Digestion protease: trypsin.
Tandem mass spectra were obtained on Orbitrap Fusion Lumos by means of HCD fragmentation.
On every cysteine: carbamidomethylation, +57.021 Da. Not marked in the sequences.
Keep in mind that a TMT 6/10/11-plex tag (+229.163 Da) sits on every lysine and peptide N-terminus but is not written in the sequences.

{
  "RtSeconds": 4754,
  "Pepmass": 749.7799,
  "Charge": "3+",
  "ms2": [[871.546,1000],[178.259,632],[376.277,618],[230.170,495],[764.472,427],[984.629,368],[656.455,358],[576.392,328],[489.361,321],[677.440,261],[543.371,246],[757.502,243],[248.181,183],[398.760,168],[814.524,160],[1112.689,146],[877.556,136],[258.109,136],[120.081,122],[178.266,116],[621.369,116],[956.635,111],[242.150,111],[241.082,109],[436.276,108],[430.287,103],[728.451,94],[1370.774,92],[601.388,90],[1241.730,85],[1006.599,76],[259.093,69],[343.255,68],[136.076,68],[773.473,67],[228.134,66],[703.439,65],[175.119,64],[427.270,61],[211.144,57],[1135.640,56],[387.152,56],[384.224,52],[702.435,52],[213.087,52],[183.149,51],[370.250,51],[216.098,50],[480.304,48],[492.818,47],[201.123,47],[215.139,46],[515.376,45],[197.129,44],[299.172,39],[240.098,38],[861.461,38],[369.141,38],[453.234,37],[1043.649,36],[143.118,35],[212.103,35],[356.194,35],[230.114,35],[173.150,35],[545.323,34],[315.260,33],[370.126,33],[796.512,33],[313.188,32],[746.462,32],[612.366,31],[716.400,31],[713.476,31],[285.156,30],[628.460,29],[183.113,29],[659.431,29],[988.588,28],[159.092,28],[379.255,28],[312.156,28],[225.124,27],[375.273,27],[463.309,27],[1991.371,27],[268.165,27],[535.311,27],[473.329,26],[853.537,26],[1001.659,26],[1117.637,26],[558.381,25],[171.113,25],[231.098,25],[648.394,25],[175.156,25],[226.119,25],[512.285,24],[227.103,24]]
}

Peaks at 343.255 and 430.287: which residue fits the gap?
Delta = 87.032; match: serine (S) (residue mass 87.032).

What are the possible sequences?
LSLLTGGLQEELSTSLK
P(correct): 0.99
Competing matches: none in contention

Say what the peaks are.
143.118 int(GL-CO)
171.113 int(GL)
183.113 int(SL-H2O)
197.129 int(LT-H2O)
201.123 int(SL)
215.139 int(LT)
216.098 int(TGG)
228.134 int(GGL)
230.114 int(QE-CO)
230.170 whole tag
231.098 int(EE-CO)
240.098 int(QE-H2O)
241.082 int(EE-H2O)
242.150 int(LQ)
258.109 int(QE)
259.093 int(EE)
299.172 int(GLQ)
315.260 a1
343.255 b1
356.194 int(GGLQ)
369.141 int(QEE-H2O)
376.277 y1
387.152 int(QEE)
430.287 b2
489.361 y2
515.376 a3
543.371 b3
558.381 y3-H2O
576.392 y3
628.460 a4
656.455 b4
659.431 y4-H2O
677.440 y4
746.462 y5-H2O
757.502 b5
764.472 y5
796.512 b6-H2O
814.524 b6
853.537 b7-H2O
871.546 b7
877.556 y6
956.635 a8
984.629 b8
988.588 y7-H2O
1006.599 y7
1112.689 b9
1117.637 y8-H2O
1135.640 y8
1241.730 b10
1370.774 b11

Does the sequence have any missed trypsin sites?
It has none.

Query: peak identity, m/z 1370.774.
m/z 1370.774: b11, the first 11 residues (LSLLTGGLQEE), charge 1+.

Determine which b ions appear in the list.
b1, b2, b3, b4, b5, b6, b7, b8, b9, b10 and b11.